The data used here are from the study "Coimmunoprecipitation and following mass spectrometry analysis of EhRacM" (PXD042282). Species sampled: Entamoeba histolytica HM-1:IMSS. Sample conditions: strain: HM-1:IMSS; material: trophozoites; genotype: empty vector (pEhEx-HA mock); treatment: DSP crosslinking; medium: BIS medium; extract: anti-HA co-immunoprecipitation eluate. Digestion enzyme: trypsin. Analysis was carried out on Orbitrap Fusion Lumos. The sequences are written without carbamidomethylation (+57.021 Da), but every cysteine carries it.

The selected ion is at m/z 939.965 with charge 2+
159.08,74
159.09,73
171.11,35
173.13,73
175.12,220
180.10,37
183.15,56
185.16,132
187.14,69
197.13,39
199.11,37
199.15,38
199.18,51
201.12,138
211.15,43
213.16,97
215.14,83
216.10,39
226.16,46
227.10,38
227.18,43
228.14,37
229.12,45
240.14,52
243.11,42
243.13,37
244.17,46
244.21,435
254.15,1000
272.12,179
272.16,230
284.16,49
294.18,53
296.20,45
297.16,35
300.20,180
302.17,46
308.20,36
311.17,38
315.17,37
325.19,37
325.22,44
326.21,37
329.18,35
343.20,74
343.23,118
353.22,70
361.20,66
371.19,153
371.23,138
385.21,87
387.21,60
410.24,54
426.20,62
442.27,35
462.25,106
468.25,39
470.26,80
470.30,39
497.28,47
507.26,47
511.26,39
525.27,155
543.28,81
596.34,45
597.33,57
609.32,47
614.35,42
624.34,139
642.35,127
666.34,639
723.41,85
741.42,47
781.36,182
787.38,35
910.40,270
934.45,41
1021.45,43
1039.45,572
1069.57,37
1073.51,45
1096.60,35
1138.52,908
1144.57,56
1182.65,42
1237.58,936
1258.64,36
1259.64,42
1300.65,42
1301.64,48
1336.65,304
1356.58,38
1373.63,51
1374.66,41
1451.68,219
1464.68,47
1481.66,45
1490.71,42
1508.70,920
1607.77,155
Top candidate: GTLVGDVVVEEDGFTWR [99%]
Calculated monoisotopic mass: 1877.9159 Da; Matched intensity: 74%; Backbone bonds with an ion: 15 of 16; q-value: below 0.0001
Labelled peaks:
254.15 → b3-H2O
1237.58 → y10
1508.70 → y13
1138.52 → y9
666.34 → y5
1039.45 → y8
1336.65 → y11
910.40 → y7
272.16 → b3
175.12 → y1
1451.68 → y12
781.36 → y6
272.12 → internal VGD
1607.77 → y14
525.27 → b6-H2O
371.19 → internal VGDV
624.34 → b7-H2O
201.12 → internal VE-CO
371.23 → b4
185.16 → internal LV-CO
642.35 → b7
343.23 → a4
462.25 → y3
213.16 → internal LV
385.21 → internal LVGD
723.41 → b8-H2O
215.14 → internal TL
543.28 → b6
159.08 → b2
159.09 → W immonium
353.22 → b4-H2O
187.14 → internal TL-CO
361.20 → y2
410.24 → b5-H2O
609.32 → y4
741.42 → b8
244.17 → a3
229.12 → internal VE
614.35 → a7
197.13 → internal TL-H2O
199.15 → internal VV